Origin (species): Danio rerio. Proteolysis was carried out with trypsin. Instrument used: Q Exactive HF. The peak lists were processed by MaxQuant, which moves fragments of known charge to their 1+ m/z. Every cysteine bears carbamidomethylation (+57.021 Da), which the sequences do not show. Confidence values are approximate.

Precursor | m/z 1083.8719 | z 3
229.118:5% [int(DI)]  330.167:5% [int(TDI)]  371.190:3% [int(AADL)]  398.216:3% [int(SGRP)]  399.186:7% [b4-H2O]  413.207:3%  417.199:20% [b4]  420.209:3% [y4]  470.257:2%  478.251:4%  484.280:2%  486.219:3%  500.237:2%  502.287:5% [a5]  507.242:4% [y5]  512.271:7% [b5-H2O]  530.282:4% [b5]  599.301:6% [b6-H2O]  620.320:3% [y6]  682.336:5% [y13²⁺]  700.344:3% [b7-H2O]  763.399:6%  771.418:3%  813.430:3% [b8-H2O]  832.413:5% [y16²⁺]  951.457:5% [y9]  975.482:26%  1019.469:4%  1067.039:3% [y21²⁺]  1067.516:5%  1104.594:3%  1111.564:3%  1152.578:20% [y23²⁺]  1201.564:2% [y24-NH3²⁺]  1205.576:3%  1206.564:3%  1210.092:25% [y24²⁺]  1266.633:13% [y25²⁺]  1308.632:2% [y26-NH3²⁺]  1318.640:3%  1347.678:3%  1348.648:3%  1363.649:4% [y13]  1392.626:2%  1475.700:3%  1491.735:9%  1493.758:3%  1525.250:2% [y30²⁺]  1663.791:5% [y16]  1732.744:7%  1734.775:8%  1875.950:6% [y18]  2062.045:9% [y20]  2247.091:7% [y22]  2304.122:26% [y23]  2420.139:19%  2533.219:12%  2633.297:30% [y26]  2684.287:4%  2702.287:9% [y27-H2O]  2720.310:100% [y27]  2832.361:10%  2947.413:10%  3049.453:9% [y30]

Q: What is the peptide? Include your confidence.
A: TVTDISTIDGNAADLVSGRPLSDTTELSSEGK (prob. 99%)

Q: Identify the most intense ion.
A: m/z 2720.310 represents y27, namely the last 27 residues (STIDGNAADLVSGRPLSDTTELSSEGK), charge 1+.